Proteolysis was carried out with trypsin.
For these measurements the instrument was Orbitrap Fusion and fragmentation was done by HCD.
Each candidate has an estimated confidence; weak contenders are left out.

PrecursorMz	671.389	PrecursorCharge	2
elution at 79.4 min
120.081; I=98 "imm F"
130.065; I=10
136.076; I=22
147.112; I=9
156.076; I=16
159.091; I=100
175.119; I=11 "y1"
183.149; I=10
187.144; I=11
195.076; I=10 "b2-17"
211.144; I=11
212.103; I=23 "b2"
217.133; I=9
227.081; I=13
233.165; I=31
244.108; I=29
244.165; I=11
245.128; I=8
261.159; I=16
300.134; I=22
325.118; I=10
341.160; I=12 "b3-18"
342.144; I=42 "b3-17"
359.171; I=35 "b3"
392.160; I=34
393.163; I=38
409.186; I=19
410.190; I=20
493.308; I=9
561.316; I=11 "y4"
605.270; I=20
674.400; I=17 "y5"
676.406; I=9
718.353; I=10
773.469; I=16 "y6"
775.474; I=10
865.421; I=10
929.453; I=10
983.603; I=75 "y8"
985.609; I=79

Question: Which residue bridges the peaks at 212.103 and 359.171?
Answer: It works out to 147.068, which fits phenylalanine (F) (residue mass 147.068).

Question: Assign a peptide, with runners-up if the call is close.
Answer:
1) NPFPLVLLC(+57.02)LR (confidence 99%)

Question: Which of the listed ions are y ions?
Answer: y1, y4, y5, y6 and y8.